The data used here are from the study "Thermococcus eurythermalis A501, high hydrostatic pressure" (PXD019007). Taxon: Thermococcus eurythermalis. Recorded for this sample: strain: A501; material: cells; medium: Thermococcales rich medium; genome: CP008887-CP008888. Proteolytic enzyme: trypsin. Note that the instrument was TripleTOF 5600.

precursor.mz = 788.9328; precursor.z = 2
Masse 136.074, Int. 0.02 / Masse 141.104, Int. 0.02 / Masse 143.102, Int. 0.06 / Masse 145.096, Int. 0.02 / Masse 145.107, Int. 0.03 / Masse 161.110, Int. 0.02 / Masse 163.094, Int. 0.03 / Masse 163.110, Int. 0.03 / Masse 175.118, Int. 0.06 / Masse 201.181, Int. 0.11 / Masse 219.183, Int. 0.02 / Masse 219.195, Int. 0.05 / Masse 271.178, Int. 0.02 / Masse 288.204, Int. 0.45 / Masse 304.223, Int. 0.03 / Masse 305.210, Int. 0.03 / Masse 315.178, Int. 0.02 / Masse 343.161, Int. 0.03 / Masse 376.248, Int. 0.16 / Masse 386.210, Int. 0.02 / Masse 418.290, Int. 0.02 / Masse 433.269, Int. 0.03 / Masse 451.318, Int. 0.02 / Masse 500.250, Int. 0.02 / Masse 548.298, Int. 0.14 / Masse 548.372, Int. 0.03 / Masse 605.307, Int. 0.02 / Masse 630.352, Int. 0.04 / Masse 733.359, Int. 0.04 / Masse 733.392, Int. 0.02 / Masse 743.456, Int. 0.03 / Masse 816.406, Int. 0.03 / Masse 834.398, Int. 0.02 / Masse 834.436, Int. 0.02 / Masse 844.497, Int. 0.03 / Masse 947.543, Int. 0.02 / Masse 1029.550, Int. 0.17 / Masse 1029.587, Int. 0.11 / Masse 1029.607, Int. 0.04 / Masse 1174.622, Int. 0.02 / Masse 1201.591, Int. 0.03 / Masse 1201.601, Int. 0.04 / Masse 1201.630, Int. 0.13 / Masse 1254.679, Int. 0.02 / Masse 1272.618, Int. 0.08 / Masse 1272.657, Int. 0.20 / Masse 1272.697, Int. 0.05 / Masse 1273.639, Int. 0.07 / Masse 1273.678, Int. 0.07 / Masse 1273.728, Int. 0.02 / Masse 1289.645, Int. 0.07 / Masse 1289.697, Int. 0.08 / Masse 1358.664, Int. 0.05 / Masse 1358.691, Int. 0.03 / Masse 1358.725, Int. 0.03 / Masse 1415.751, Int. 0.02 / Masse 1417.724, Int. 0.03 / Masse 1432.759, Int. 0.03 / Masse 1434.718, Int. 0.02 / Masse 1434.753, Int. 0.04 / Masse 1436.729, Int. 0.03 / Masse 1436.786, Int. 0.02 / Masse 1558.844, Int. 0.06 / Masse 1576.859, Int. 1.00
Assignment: [iTRAQ8plex]-AGDGQTILNDLR, probability 99%
Formula: C59[13C]7H113N20[15N]O23
Calculated mass: 1575.8523 Da
Mass error: -0.8 ppm
Explained intensity: 62%
Bond coverage: 9 of 11
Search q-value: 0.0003
From protein: Peptidase S8/S53 domain-containing protein (TEU_06030, A0A097QTW9)
Residues: 526-537
Observed mass: 1575.851 Da
Residues whose order the peaks leave open: G4-Q5, L8-N9
Peaks accounted for:
- 1576.859: parent
- 288.204: y2
- 1272.657: b10-NH3
- 1029.550: y9
- 376.248: b1
- 548.298: b3
- 1201.630: y11
- 1289.645: b10
- 175.118: y1
- 630.352: y5
- 816.406: b6-H2O
- 343.161: internal-LND
- 305.210: tag ion
- 844.497: y7
- 433.269: b2
- 271.178: y2-NH3
- 500.250: y4-NH3
- 733.392: b5
- 834.436: b6
- 1174.622: b9
- 386.210: y3-NH3